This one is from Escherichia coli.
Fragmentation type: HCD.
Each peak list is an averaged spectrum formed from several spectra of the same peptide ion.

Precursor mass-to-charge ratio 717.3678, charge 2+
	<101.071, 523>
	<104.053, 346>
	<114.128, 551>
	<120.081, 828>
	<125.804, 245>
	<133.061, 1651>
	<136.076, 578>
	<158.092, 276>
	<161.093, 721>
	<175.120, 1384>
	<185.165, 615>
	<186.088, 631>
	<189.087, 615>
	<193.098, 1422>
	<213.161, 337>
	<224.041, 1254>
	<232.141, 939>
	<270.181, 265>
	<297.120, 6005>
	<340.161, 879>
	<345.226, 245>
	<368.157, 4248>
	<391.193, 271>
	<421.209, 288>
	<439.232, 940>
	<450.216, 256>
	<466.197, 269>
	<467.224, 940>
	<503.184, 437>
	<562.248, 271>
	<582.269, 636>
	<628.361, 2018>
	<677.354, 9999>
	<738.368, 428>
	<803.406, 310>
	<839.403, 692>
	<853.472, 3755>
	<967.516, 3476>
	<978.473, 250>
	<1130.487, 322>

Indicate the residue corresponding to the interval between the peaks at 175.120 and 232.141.
gap=57.021; residue=glycine (G); residue mass=57.021

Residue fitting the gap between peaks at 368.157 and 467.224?
The match is valine (V): gap 99.067, residue mass 99.068.

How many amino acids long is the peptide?
Residues: 13.

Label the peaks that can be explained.
175.120 → y1
232.141 → y2
345.226 → y3
628.361 → y5
853.472 → y7
967.516 → y8
297.120 → b3
368.157 → b4
467.224 → b5
158.092 → y1-17
340.161 → a4
439.232 → a5
186.088 → GQ internal
101.071 → imm(Q)

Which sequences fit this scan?
Q(-17.03)GQAVNPQPWLGR
Confidence: very high, 99%

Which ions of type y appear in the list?
y1, y2, y3, y5, y7 and y8.

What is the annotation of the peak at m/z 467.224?
m/z 467.224 is due to b5, that is, the first 5 residues (QGQAV), charge 1+.